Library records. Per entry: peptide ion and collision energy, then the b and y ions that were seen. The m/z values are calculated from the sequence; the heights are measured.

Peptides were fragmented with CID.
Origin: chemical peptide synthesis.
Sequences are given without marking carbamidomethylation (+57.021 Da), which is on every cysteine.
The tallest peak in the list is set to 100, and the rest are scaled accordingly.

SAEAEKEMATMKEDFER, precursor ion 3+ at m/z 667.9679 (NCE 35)
226.119 (int. 1) y3^2
288.119 (int. 8) b3
304.162 (int. 2) y2
308.650 (int. 1) b6^2
348.153 (int. 1) y5^2
359.156 (int. 5) b4
373.172 (int. 2) b7^2
412.201 (int. 15) y6^2
451.230 (int. 50) y3
474.211 (int. 1) b9^2
477.721 (int. 13) y7^2
488.199 (int. 8) b5
524.734 (int. 3) b10^2
528.245 (int. 19) y8^2
563.763 (int. 8) y9^2
566.257 (int. 29) y4
590.255 (int. 4) b11^2
629.284 (int. 22) y10^2
654.302 (int. 6) b12^2
693.805 (int. 30) y11^2
695.299 (int. 83) y5
718.823 (int. 9) b13^2
745.336 (int. 13) b7
757.853 (int. 58) y12^2
776.337 (int. 40) b14^2
822.374 (int. 96) y13^2
823.394 (int. 60) y6
849.871 (int. 15) b15^2
857.892 (int. 100) y14^2
876.377 (int. 21) b8
914.392 (int. 23) b16^2
922.414 (int. 78) y15^2
947.414 (int. 11) b9
954.435 (int. 15) y7
957.932 (int. 3) y16^2
1048.462 (int. 13) b10
1055.483 (int. 9) y8
1126.520 (int. 9) y9
1179.502 (int. 10) b11
1257.560 (int. 1) y10
1307.597 (int. 1) b12
1386.603 (int. 1) y11

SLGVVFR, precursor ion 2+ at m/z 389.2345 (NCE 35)
175.119 (int. 1) y1
201.123 (int. 30) b2
258.145 (int. 4) b3
289.176 (int. 1) y5^2
322.187 (int. 5) y2
345.719 (int. 1) y6^2
357.213 (int. 21) b4
421.256 (int. 33) y3
456.282 (int. 4) b5
520.324 (int. 4) y4
577.346 (int. 100) y5
603.350 (int. 1) b6
690.430 (int. 1) y6

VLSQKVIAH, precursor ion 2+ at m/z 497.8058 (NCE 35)
156.077 (int. 83) y1
213.160 (int. 19) b2
220.137 (int. 1) y4^2
227.114 (int. 14) y2
284.184 (int. 4) y5^2
300.192 (int. 4) b3
328.211 (int. 1) b6^2
340.198 (int. 13) y3
348.214 (int. 2) y6^2
391.730 (int. 100) y7^2
420.271 (int. 2) b8^2
428.250 (int. 3) b4
439.266 (int. 20) y4
448.272 (int. 26) y8^2
556.345 (int. 7) b5
567.361 (int. 15) y5
655.414 (int. 11) b6
695.420 (int. 9) y6
768.498 (int. 15) b7
782.452 (int. 68) y7
839.535 (int. 43) b8
895.536 (int. 2) y8

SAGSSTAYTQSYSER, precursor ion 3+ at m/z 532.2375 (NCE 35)
159.076 (int. 4) b2
175.119 (int. 7) y1
196.100 (int. 1) y3^2
216.098 (int. 2) b3
277.632 (int. 9) y4^2
303.130 (int. 10) b4
304.162 (int. 10) y2
321.148 (int. 14) y5^2
385.177 (int. 20) y6^2
391.194 (int. 54) y3
435.701 (int. 35) y7^2
491.210 (int. 7) b6
517.233 (int. 56) y8^2
554.257 (int. 55) y4
562.247 (int. 10) b7
603.275 (int. 19) y10^2
641.289 (int. 100) y5
646.791 (int. 11) y11^2
690.307 (int. 11) y12^2
718.818 (int. 11) y13^2
725.310 (int. 10) b8
754.337 (int. 2) y14^2
769.348 (int. 24) y6
826.358 (int. 3) b9
870.395 (int. 6) y7
954.416 (int. 2) b10
1033.458 (int. 1) y8
1041.448 (int. 1) b11

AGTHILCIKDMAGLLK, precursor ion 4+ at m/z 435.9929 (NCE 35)
129.066 (int. 4) b2
147.113 (int. 5) y1
184.090 (int. 1) b4^2
187.144 (int. 2) y3^2
230.114 (int. 1) b3
251.173 (int. 3) y5^2
260.197 (int. 10) y2
292.505 (int. 1) y8^3
297.174 (int. 2) b6^2
316.694 (int. 1) y6^2
330.200 (int. 2) y9^3
332.188 (int. 2) b9^3
367.172 (int. 4) b4
370.531 (int. 4) b10^3
373.281 (int. 6) y3
374.207 (int. 4) y7^2
377.189 (int. 5) b7^2
414.211 (int. 18) b11^3
421.238 (int. 15) y11^3
430.302 (int. 36) y4
458.933 (int. 4) y12^3
480.257 (int. 4) b5
494.592 (int. 11) b14^3
494.797 (int. 11) y9^2
501.340 (int. 7) y5
504.619 (int. 5) y13^3
532.286 (int. 5) b15^3
538.302 (int. 49) y14^3
555.292 (int. 14) b10^2
557.309 (int. 100) y15^3
574.812 (int. 18) y10^2
593.341 (int. 3) b6
620.812 (int. 17) b11^2
631.354 (int. 5) y11^2
632.380 (int. 2) y6
656.331 (int. 14) b12^2
684.842 (int. 9) b13^2
687.896 (int. 3) y12^2
741.384 (int. 5) b14^2
747.407 (int. 1) y7
753.371 (int. 2) b7
756.425 (int. 2) y13^2
866.455 (int. 2) b8
875.502 (int. 1) y8
1109.577 (int. 1) b10
1240.618 (int. 1) b11
1261.701 (int. 1) y11

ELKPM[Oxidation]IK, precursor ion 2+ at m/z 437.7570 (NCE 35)
147.113 (int. 14) y1
243.134 (int. 15) b2
260.197 (int. 7) y2
308.162 (int. 7) b5^2
316.694 (int. 41) y5^2
364.704 (int. 3) b6^2
371.229 (int. 20) b3
373.236 (int. 100) y6^2
407.232 (int. 15) y3
468.282 (int. 3) b4
504.285 (int. 80) y4
615.317 (int. 5) b5
632.380 (int. 33) y5
728.401 (int. 17) b6
745.464 (int. 7) y6

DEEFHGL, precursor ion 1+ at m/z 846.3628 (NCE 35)
245.077 (int. 1) b2
326.182 (int. 30) y3
374.119 (int. 4) b3
473.251 (int. 17) y4
521.188 (int. 5) b4
602.293 (int. 14) y5
658.247 (int. 100) b5
715.268 (int. 59) b6
731.336 (int. 30) y6

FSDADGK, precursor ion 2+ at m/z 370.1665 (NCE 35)
147.113 (int. 1) y1
204.134 (int. 35) y2
235.108 (int. 42) b2
253.116 (int. 1) y5^2
296.632 (int. 1) y6^2
319.161 (int. 4) y3
350.135 (int. 6) b3
390.198 (int. 11) y4
421.172 (int. 2) b4
505.225 (int. 100) y5
536.199 (int. 29) b5
592.257 (int. 53) y6
593.220 (int. 11) b6

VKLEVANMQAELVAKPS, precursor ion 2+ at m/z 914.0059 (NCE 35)
331.198 (int. 9) y3
341.255 (int. 4) b3
402.235 (int. 10) y4
443.247 (int. 2) b8^2
470.297 (int. 7) b4
501.303 (int. 9) y5
507.276 (int. 2) b9^2
537.287 (int. 1) y10^2
569.366 (int. 10) b5
594.308 (int. 1) y11^2
607.316 (int. 4) b11^2
614.387 (int. 10) y6
640.403 (int. 13) b6
679.361 (int. 1) y13^2
713.392 (int. 8) b13^2
743.430 (int. 11) y7
748.911 (int. 15) b14^2
754.446 (int. 8) b7
800.424 (int. 8) y15^2
812.958 (int. 42) b15^2
814.467 (int. 12) y8
861.485 (int. 50) b16^2
864.472 (int. 7) y16^2
885.486 (int. 100) b8
942.525 (int. 7) y9
1013.545 (int. 10) b9
1073.566 (int. 9) y10
1084.582 (int. 10) b10
1187.609 (int. 14) y11
1213.625 (int. 15) b11
1258.646 (int. 23) y12
1326.709 (int. 26) b12
1357.714 (int. 13) y13
1425.777 (int. 54) b13
1486.757 (int. 8) y14
1496.814 (int. 48) b14
1599.841 (int. 11) y15
1624.909 (int. 12) b15
1727.936 (int. 1) y16

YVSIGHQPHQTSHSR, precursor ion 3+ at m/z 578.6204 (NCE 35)
175.119 (int. 1) y1
200.109 (int. 1) y3^2
262.151 (int. 1) y2
263.139 (int. 8) b2
294.148 (int. 1) y5^2
329.171 (int. 1) b6^2
350.171 (int. 3) b3
358.178 (int. 1) y6^2
393.201 (int. 1) b7^2
399.210 (int. 2) y3
426.707 (int. 1) y7^2
463.255 (int. 2) b4
475.234 (int. 6) y8^2
486.242 (int. 4) y4
510.257 (int. 4) b9^2
539.263 (int. 5) y9^2
574.286 (int. 1) b10^2
587.290 (int. 3) y5
607.792 (int. 7) y10^2
624.810 (int. 1) b11^2
636.303 (int. 25) y11^2
657.336 (int. 1) b6
692.845 (int. 15) y12^2
715.348 (int. 3) y6
736.361 (int. 100) y13^2
736.855 (int. 100) b13^2
780.371 (int. 1) b14^2
785.394 (int. 6) b7
785.895 (int. 6) y14^2
852.407 (int. 1) y7
882.447 (int. 1) b8
949.460 (int. 4) y8
1019.506 (int. 1) b9
1077.518 (int. 1) y9
1271.599 (int. 1) y11

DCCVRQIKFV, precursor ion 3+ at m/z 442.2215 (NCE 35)
197.128 (int. 1) y3^2
265.155 (int. 11) y2
276.065 (int. 10) b2
346.136 (int. 5) b5^2
393.250 (int. 16) y3
395.750 (int. 27) y6^2
410.165 (int. 19) b6^2
436.096 (int. 4) b3
445.285 (int. 3) y7^2
466.707 (int. 9) b7^2
506.334 (int. 3) y4
525.300 (int. 100) y8^2
530.755 (int. 3) b8^2
535.164 (int. 2) b4
604.289 (int. 16) b9^2
605.315 (int. 25) y9^2
634.392 (int. 5) y5
691.265 (int. 1) b5
790.493 (int. 1) y6
819.324 (int. 1) b6
932.408 (int. 1) b7
1049.592 (int. 1) y8
1060.503 (int. 1) b8

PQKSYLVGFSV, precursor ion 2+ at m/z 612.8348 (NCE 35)
205.118 (int. 16) y2
226.119 (int. 11) b2
352.187 (int. 6) y3
354.214 (int. 8) b3
359.200 (int. 1) b6^2
408.734 (int. 1) b7^2
409.208 (int. 9) y4
441.246 (int. 5) b4
500.279 (int. 3) y9^2
508.277 (int. 22) y5
510.779 (int. 32) b9^2
554.295 (int. 28) b10^2
564.308 (int. 4) y10^2
604.309 (int. 69) b5
621.361 (int. 3) y6
717.393 (int. 31) b6
784.424 (int. 4) y7
816.461 (int. 100) b7
871.456 (int. 3) y8
873.483 (int. 12) b8
999.551 (int. 17) y9
1020.551 (int. 21) b9
1107.583 (int. 2) b10
1127.609 (int. 3) y10